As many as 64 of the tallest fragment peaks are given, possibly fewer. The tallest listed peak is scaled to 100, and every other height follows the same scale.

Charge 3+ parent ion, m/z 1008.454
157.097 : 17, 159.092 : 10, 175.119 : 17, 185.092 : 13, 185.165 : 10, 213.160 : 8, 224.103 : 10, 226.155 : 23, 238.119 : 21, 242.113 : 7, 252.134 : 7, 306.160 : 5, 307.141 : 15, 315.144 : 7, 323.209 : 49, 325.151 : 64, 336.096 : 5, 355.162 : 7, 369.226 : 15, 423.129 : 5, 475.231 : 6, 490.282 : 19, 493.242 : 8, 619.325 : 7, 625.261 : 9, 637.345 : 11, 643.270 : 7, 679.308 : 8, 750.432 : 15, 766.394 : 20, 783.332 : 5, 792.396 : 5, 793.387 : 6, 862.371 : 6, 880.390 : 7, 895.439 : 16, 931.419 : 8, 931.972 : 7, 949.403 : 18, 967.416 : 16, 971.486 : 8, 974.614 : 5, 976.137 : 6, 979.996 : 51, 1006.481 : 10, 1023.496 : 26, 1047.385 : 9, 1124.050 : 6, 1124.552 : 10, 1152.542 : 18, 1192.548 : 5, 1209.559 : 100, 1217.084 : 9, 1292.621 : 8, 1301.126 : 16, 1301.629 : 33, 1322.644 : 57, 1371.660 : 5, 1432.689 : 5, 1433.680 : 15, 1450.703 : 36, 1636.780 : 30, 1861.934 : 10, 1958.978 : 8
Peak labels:
ion	m/z
a2	157.097
W immonium	159.092
y1	175.119
b2	185.092
b3-H2O	224.103
internal-PK	226.155
b3	242.113
y2	306.160
internal-WQ	315.144
internal-PPK	323.209
b4-H3PO4	325.151
internal-PGT(+79.97)	336.096
internal-PAGE	355.162
b4	423.129
y4	490.282
b6-H3PO4	493.242
y5	619.325
internal-PPKWQ	637.345
b8-H3PO4	679.308
internal-PPKWQI	750.432
y6	766.394
b11-H3PO4	880.390
y7	895.439
b12-H3PO4	967.416
y16-NH3++	971.486
y16++	979.996
y8	1023.496
b12-H2O	1047.385
y20++	1124.050
y20++ isotope	1124.552
y9	1152.542
y10	1209.559
y22++	1217.084
y24-NH3++	1292.621
y24++	1301.126
y24++ isotope	1301.629
y11	1322.644
y12-H2O	1432.689
y12-NH3	1433.680
y12	1450.703
y13	1636.780
y15	1861.934
y16	1958.978
Suggested sequence: SPGT(+79.97)PAGEGSGSPPKWQIGEQEFEALMR - probable
From protein: Alpha-adducin (Add1, Q9QYC0) | Order not shown by the fragments: S1-P2, P5-A6, G7-E8, G9-S12, P14-K15, A25-L26

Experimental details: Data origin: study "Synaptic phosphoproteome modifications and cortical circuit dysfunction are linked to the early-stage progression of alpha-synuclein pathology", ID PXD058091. Sample species: Mus musculus. Enzymatic digestion was performed using trypsin. Note that the data were acquired on Orbitrap Fusion Lumos with HCD fragmentation.